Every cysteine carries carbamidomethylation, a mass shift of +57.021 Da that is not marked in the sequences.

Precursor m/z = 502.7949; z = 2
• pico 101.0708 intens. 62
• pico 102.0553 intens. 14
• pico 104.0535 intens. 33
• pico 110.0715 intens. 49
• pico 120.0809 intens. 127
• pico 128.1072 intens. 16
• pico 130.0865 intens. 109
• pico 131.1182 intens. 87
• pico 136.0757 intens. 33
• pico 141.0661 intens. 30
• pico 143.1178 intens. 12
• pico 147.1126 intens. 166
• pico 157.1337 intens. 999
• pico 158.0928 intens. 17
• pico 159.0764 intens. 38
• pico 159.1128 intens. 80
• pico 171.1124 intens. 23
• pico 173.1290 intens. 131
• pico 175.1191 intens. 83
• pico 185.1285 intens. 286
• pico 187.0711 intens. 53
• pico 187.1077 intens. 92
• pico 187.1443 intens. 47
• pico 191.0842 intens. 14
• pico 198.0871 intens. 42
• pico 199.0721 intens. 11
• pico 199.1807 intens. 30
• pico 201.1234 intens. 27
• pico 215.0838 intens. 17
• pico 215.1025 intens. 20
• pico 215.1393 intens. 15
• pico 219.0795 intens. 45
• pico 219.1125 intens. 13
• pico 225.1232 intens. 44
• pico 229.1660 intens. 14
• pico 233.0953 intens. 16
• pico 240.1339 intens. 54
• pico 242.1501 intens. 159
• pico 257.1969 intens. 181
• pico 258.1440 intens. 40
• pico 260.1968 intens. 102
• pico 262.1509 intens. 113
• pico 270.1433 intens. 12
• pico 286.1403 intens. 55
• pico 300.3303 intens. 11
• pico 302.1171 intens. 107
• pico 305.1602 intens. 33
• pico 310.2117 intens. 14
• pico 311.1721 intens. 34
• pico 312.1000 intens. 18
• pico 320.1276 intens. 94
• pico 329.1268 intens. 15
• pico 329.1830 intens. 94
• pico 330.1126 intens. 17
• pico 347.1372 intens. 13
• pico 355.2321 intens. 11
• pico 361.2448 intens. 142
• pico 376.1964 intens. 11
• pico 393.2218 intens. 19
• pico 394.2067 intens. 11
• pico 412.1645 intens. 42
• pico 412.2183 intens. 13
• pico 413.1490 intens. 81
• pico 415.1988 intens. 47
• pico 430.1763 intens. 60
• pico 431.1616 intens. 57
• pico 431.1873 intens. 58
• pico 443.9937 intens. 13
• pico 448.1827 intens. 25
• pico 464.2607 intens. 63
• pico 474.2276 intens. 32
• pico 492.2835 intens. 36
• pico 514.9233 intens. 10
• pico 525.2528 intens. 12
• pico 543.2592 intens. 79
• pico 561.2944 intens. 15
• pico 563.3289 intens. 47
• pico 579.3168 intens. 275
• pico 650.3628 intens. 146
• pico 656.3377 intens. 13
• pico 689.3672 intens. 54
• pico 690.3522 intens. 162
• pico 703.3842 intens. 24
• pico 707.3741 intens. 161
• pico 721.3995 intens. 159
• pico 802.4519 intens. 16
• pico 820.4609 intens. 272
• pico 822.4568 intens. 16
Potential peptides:
1) AIIQSMTIK: 0.75
2) AIIQSMTLK: 0.25
Assignments for the leading candidate: 147.1126 y1, 260.1968 y2, 361.2448 y3, 492.2835 y4, 579.3168 y5, 707.3741 y6, 820.4609 y7, 185.1285 b2, 130.0865 y1-NH3, 689.3672 y6-H2O, 690.3522 y6-NH3, 802.4519 y7-H2O, 157.1337 a2, 187.1443 int(TI-CO), 191.0842 int(SM-CO), 215.0838 int(MT-H2O), 215.1393 int(TI), 219.0795 int(SM), 233.0953 int(MT), 242.1501 int(IQ), 302.1171 int(SMT-H2O), 311.1721 int(IQS-H2O), 320.1276 int(SMT), 329.1268 int(QSM-H2O), 329.1830 int(IQS), 347.1372 int(QSM), 355.2321 int(IIQ), 448.1827 int(QSMT), 101.0708 immonium Q, 104.0535 immonium M
Looks chimeric with: ADVASVAAFR, 2+, precursor 503.77. Ions: 175.1191 y1, 187.0711 b2, 286.1403 b3, 393.2218 y3, 464.2607 y4, 563.3289 y5, 650.3628 y6, 721.3995 y7

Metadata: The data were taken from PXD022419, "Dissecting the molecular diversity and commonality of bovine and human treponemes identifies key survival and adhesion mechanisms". Proteins were cut into peptides with trypsin. The instrument in this experiment was Q Exactive.